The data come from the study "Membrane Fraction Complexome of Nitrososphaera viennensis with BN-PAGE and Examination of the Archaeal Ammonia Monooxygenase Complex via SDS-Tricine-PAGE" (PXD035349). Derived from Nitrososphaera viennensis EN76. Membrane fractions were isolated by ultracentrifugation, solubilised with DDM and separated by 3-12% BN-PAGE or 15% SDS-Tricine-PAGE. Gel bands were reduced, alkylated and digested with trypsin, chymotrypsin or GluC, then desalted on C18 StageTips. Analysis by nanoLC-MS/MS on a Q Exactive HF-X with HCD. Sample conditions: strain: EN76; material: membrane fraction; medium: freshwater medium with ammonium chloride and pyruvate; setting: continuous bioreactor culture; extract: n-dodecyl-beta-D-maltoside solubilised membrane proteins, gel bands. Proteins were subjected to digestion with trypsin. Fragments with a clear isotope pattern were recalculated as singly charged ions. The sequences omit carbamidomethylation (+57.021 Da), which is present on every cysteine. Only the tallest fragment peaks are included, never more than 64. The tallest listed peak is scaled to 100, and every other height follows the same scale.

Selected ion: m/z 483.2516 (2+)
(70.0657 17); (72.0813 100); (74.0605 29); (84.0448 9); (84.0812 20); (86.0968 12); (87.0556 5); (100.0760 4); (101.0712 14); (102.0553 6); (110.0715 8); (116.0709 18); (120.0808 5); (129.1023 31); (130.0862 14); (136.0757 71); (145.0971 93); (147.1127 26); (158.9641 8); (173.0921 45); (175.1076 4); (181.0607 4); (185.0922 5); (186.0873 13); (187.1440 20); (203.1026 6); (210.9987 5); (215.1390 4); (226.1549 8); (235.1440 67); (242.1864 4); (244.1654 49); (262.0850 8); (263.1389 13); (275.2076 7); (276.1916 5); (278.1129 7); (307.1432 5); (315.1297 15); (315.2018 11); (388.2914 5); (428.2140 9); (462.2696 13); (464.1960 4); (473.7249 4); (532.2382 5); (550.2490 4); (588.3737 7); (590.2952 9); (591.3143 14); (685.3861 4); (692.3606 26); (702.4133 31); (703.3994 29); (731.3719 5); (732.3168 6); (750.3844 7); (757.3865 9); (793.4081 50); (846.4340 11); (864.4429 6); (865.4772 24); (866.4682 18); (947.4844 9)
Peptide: TATTEFAPK
Certainty: 99%
Not ruled out: n/a
Modified residues: none | Cleavages seen: 8 of 8 | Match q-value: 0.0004 | From protein: Uncharacterized protein (NVIE_023940, A0A060HNA3) | Position in protein: 448-456 | Species: Nitrososphaera viennensis
Matched peaks: 70.0657 immonium P, 74.0605 a1, 84.0448 immonium E-H2O, 84.0812 immonium K-NH3, 102.0553 immonium E, 120.0808 immonium F, 129.1023 y1-H2O, 130.0862 y1-NH3, 145.0971 a2, 147.1127 y1, 173.0921 b2, 226.1549 y2-H2O, 244.1654 y2, 315.2018 y3, 462.2696 y4, 591.3143 y5, 692.3606 y6, 793.4081 y7, 846.4340 y8-H2O, 864.4429 y8